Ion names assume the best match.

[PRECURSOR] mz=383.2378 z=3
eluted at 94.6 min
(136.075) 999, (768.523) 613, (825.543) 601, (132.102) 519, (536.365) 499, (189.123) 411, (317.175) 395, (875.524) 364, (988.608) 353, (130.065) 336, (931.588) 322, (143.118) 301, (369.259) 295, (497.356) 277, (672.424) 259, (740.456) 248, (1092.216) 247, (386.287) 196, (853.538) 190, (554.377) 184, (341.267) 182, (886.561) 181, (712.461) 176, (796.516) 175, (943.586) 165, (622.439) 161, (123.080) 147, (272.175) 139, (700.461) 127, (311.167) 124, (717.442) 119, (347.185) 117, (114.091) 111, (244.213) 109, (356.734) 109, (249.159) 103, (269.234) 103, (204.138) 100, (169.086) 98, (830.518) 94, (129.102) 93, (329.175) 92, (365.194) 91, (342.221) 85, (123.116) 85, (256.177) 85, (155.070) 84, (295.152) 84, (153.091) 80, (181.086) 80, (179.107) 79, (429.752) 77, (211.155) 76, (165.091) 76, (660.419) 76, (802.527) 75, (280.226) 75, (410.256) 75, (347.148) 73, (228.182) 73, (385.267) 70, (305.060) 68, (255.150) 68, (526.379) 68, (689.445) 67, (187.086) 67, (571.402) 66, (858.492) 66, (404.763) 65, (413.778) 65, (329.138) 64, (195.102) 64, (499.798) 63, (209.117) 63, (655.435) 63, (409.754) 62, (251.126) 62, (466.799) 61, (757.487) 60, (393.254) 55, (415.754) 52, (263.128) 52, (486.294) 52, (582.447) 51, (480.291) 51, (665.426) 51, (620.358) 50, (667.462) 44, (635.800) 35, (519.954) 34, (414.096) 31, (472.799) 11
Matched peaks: y1-H2O (114.091), y1 (132.102), immonium Y (136.075), y2 (189.123), a2 (228.182), b2 (256.177), a3 (341.267), b5^2 (342.221), b3 (369.259), b7^2 (480.291), b4 (497.356), b8-H2O^2 (499.798), b5-H2O (665.426), a6 (768.523), b6 (796.516)
Proposed peptide: RVIKWLYGL (prob. 99%)
Modifications: none | Theoretical neutral mass: 1146.6913 Da | Precursor error: +0.2 ppm | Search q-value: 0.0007 | Taxon: Homo sapiens | Order not fixed by the main ion series: R1-V2

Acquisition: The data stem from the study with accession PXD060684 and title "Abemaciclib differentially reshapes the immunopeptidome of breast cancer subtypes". The biological source of the sample is Homo sapiens. The sample: strain: CAMA-1; material: cell line; health: breast adenocarcinoma (HR+); treatment: abemaciclib. The peptides were not produced by a protease digestion step. MS instrument: LTQ FT.